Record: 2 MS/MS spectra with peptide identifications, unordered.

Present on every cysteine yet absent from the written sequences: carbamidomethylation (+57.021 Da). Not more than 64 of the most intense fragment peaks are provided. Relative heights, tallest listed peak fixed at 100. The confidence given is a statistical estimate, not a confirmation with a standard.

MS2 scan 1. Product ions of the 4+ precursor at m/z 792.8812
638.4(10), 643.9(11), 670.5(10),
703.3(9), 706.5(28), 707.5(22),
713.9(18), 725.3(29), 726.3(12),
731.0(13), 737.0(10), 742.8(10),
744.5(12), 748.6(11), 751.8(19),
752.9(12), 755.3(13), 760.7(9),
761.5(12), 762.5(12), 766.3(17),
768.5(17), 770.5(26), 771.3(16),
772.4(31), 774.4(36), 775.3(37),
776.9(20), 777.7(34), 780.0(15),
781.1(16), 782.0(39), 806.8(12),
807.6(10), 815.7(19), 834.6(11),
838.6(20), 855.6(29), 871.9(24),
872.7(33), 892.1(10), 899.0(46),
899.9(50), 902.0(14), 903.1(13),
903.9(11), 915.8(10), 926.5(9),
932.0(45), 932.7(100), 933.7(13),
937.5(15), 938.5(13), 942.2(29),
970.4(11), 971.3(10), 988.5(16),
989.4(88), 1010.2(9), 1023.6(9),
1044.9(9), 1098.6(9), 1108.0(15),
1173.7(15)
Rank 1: (-17.03)-QLYEEEIRELQSQISDTSVVLSM(+15.99)DNSR, probability 0.99
Elemental formula: C132H214N36O52S
Share of listed intensity explained: 19%
Protein match: Keratin, type II cytoskeletal 8 (KRT8, P05787)
Residues: 226-252
Measured neutral mass: 3167.496 Da
Identified fragments: {"638.4": "y5", "725.3": "y6", "937.5": "y8", "713.9": "y13++", "770.5": "y14++", "834.6": "y15++", "942.2": "y17++", "775.3": "b6", "1173.7": "b9", "871.9": "b14++", "915.8": "b15++", "1023.6": "b17++", "726.3": "y6 isotope"}

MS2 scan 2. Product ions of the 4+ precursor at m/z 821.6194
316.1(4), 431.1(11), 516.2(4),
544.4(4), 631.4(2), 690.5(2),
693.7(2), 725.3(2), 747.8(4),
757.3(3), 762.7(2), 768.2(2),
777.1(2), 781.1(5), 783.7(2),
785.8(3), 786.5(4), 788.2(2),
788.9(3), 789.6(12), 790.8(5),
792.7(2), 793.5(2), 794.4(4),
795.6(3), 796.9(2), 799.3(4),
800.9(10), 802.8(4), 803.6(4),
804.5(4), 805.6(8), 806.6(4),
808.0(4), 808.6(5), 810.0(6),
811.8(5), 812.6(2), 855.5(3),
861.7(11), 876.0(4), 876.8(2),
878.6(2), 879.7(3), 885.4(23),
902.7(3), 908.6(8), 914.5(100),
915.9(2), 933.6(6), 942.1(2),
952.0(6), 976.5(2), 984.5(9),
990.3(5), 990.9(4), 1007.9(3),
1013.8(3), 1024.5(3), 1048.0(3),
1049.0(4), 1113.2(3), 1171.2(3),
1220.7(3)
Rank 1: (-17.03)-QGM(+15.99)DLSANQDEETDQETFQLEIDRDTKK, probability 0.90
Elemental formula: C134H211N37O57S
Share of listed intensity explained: 44%
Protein match: Fascin (FSCN1, Q16658)
Residues: 277-304
Measured neutral mass: 3282.448 Da
Identified fragments: {"876.0": "y14++", "933.6": "y15++", "1113.2": "y18++", "861.7": "y21+++", "885.4": "y22+++", "914.5": "y23+++", "316.1": "b3", "431.1": "b4", "799.3": "b8-NH3"}

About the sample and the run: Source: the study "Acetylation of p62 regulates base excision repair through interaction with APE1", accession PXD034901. Species sampled: Homo sapiens. Enzyme used for proteolysis: trypsin. For these measurements the instrument was LTQ Orbitrap Elite and fragmentation was done by CID. MS2 resolution: low (0.5 m/z tolerance).